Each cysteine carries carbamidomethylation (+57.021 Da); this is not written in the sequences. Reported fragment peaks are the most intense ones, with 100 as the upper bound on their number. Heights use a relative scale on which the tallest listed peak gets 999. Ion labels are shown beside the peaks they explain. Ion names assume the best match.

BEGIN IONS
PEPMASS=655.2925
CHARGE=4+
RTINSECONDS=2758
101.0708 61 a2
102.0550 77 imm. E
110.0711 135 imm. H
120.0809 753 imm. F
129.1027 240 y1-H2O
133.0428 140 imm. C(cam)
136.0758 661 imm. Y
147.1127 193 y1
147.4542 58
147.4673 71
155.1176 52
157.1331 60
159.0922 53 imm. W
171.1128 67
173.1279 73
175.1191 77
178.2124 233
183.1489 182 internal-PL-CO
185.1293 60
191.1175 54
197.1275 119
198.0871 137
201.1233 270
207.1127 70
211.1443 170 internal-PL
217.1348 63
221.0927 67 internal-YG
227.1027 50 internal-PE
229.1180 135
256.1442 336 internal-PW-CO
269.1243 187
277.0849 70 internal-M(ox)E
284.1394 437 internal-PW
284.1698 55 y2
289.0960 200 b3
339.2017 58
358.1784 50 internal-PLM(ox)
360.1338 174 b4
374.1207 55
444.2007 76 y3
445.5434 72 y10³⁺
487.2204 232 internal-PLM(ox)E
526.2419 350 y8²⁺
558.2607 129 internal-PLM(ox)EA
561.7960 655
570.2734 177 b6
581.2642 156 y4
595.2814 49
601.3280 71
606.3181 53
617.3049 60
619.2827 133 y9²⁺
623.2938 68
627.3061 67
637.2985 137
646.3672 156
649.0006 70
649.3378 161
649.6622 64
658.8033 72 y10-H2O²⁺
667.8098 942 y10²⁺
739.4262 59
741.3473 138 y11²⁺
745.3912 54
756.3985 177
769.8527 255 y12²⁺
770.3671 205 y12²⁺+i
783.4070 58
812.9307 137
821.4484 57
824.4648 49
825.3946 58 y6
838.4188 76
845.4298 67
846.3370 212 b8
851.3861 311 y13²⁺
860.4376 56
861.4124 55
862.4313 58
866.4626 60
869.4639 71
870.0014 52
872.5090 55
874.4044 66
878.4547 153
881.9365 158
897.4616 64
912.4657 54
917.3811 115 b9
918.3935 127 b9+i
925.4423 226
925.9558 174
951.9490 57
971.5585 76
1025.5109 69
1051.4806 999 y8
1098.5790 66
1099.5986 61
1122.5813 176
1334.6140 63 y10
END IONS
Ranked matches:
* AGCAPLM(ox)EAYGFPWPEMLHCHK [confident, 99%]
Calculated mass: 2617.1375 Da
Precursor mass error: +1.3 ppm
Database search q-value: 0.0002
Neutral mass: 2617.141 Da
Order taken from the database: A1-C3, P5-L6, M7-E8, P15-E16, M17-L18

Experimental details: The sample: run type: standard; material: synthetic tryptic peptide pool. Note that the data were acquired on Orbitrap Fusion ETD with HCD fragmentation. The peptides are synthetic standards.